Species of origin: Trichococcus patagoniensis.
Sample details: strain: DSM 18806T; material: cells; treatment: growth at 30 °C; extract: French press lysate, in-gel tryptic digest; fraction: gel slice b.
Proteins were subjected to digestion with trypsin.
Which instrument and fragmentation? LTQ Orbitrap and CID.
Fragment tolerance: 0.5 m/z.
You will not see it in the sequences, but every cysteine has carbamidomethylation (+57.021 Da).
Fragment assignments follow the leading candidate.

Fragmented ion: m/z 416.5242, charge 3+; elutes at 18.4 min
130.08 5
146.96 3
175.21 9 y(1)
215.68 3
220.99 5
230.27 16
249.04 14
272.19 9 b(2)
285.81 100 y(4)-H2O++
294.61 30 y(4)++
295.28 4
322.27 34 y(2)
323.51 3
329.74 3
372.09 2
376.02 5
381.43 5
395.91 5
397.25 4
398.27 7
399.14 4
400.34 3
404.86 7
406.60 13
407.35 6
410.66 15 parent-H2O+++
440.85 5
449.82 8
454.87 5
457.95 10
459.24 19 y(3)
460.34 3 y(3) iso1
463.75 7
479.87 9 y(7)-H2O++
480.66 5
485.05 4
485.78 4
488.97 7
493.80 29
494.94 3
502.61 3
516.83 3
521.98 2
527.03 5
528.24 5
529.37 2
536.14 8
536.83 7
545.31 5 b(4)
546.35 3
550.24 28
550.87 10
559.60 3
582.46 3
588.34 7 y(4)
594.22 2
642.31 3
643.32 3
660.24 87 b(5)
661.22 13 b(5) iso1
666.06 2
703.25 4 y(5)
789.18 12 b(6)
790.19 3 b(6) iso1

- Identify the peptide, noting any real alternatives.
  RDWSDEHFR
Match confidence: 99%
Alternatives: none

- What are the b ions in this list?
  b2, b4, b5 and b6.

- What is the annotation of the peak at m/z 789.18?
  The peak at m/z 789.18 is assigned to b(6), which represents the first 6 residues (RDWSDE), charge 1+.

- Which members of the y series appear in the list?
  y1, y2, y3, y4 and y5.